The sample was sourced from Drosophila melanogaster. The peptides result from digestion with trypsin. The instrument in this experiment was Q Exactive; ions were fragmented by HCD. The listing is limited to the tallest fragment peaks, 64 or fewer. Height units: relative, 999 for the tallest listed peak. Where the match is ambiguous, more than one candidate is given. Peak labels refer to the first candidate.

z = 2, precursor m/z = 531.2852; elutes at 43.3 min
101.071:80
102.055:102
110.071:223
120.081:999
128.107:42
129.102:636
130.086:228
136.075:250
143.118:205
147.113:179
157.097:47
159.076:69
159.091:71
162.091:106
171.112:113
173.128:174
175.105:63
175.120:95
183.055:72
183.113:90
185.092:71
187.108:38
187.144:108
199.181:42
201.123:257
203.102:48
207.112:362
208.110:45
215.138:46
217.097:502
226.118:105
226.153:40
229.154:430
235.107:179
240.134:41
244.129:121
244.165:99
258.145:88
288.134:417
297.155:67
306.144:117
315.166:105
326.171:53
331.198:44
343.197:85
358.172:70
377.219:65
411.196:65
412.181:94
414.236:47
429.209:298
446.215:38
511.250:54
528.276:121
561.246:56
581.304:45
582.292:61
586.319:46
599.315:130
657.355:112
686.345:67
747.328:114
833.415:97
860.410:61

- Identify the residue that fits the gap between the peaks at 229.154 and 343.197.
  They sit 114.043 apart, and that matches asparagine (N) (residue mass 114.043).

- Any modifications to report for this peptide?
  No, there is none to report.

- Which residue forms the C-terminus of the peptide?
  Leucine or isoleucine (L/I)

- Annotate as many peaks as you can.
  229.154: y2; 343.197: y3; 586.319: y5; 657.355: y6; 414.236: y8++; 235.107: b2; 306.144: b3; 833.415: b8; 326.171: y3-NH3; 217.097: b2-H2O; 288.134: b3-H2O; 207.112: a2; 240.134: internal SAV-H2O; 258.145: internal SAV; 315.166: internal ADK; 358.172: internal DKN; 429.209: internal ADKN; 120.081: imm F

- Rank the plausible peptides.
  FSAVADKNPL (prob. 99%)

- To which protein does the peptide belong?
  FACT complex subunit spt16 (dre4, Q8IRG6), residues 258 to 267.

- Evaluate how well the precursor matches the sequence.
  Computed m/z 531.2849, giving +0.5 ppm error.

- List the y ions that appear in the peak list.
  y2, y3, y5, y6 and y8.

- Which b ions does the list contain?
  b2, b3 and b8.